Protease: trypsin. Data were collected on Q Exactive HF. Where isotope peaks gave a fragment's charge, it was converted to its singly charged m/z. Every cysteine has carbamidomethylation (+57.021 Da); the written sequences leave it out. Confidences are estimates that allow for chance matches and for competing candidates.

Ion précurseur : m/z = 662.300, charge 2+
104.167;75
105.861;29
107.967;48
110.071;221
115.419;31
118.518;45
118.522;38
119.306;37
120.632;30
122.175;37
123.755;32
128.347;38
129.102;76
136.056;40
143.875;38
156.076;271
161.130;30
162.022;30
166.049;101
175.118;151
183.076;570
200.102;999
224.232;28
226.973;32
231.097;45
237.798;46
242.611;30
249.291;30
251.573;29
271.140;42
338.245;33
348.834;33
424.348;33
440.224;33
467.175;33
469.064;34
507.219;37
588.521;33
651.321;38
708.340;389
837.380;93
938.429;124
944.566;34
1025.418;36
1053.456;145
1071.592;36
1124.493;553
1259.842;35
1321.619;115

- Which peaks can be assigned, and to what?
  y1 (175.12); y5 (651.32); y6 (708.34); y7 (837.38); y8 (938.43); y9 (1053.46); y10 (1124.49); b2 (200.10); b3 (271.14); b2-NH3 (183.08); internal-TE (231.10)

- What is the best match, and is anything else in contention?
  AQADTEGGYQQR, near certain

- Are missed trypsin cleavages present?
  No.